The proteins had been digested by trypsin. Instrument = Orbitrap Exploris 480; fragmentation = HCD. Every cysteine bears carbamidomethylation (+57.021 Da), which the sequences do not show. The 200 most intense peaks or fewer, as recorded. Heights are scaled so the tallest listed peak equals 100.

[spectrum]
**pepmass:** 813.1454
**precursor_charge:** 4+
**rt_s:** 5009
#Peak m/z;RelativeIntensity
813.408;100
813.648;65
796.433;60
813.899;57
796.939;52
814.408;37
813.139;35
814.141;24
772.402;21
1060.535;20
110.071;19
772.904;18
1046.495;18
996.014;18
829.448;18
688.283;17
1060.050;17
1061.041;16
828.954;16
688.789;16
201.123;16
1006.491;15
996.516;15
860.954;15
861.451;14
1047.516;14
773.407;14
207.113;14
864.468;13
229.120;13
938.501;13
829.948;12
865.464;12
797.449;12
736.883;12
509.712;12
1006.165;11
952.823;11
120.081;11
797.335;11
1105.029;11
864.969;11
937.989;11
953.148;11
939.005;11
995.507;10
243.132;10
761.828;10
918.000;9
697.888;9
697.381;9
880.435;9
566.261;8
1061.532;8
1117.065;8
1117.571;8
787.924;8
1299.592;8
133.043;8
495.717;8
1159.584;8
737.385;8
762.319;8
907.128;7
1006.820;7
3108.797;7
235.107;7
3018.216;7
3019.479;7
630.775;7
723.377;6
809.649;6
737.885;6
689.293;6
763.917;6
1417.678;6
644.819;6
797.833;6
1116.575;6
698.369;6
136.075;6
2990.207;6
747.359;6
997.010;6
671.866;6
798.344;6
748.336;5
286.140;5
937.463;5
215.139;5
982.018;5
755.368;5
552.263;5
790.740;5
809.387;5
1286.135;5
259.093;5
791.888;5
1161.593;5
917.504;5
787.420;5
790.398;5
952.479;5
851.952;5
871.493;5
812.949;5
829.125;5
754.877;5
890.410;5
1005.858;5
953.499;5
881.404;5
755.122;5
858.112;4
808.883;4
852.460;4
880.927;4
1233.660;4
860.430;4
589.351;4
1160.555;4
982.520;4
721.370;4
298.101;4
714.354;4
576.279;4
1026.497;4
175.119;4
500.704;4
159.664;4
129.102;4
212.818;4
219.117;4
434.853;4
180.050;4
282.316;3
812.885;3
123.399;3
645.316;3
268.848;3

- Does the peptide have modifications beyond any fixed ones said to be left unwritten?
  None to report.

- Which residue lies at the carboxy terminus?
  Arginine [R].

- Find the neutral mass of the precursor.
  Subtract 1.00728 from the m/z and multiply the result by 4: 3248.552 Da.

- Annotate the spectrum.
  y1 +R (175.119), y12++ (736.883), y13++ +A (772.402), y14++ +I (828.954), y15++ +A (864.468), y16++ +F (937.989), y17++ +D (995.507), y18++ +E (1060.050), y19++ +L (1116.575), y20+++ +H (790.398), y22++ +TT (1286.135), y24+++ +HF (952.479), b2 +SF (235.107), b8++ (509.712), b9++ +L (566.261), b10++ +E (630.775), b11++ +D (688.283), b12++ +F (761.828), b13++ +A (797.335), b8-H2O++ (500.704), a2 (207.113), precursor-NH3++++ (808.883), precursor++++ (813.139), immonium H (110.071), immonium F (120.081), immonium C(cam) (133.043), b11++ M+1 (688.789), b11++ M+2 (689.293), y12++ M+1 (737.385), y12++ M+2 (737.885), y13++ M+1 (772.904), y13++ M+2 (773.407), b13++ M+1 (797.833), y15++ M+1 (864.969), y15++ M+2 (865.464), y17++ M+1 (996.014), y17++ M+2 (996.516), y17++ M+3 (997.010)

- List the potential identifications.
  SFCHFTTHLEDFAIAMQMFSLAHRPVR
P(correct): 99%

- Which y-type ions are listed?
  y1, y12, y13, y14, y15, y16, y17, y18, y19, y20, y22 and y24.